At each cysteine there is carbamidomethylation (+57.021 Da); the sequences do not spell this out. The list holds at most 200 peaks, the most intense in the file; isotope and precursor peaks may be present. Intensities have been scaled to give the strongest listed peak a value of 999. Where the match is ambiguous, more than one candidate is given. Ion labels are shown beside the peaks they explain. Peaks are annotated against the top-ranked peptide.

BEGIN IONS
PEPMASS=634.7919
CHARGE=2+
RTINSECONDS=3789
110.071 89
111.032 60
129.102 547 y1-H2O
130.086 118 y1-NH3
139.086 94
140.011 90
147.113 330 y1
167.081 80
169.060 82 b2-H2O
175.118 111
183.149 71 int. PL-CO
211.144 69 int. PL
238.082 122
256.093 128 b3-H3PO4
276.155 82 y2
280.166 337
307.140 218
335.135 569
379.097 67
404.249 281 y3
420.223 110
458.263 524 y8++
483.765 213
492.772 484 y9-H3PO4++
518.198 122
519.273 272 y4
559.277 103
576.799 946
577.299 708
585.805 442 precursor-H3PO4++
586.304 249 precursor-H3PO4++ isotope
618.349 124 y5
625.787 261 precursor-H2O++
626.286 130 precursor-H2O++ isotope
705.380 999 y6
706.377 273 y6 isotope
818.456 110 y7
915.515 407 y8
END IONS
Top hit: EGS(+79.97)PLSVDKEK
Certainty: 0.99
Modified residues: phosphorylation on S3 | Molecular formula: C50H86N13O23P | Calculated mass: 1267.5697 Da | Intensity explained: 60% | Backbone bonds with an ion: 8 of 10 | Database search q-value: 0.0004 | Order not shown by the fragments: E1-S3

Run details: In terms of species, the sample is from Caenorhabditis elegans. The study asks how C. elegans encodes a learned salt concentration, and seeks neuronal targets of the kinase PKC-1. Neuron-specific proteins were biotinylated by pan-neuronal TurboID and enriched with streptavidin. Total and phosphopeptide profiles were then compared between pkc-1 loss-of-function mutants and worms expressing gain-of-function pkc-1 pan-neuronally, in triplicate. Sample details: material: whole animals, neuronal proteins labelled by TurboID; genotype: pan-neuronal pkc-1(A160E) gain of function; pan-neuronal TurboID; time: young adult; extract: streptavidin-enriched proteins, phosphopeptides. The sample was digested using trypsin. Tandem mass spectra were obtained on Q Exactive HF by means of HCD fragmentation.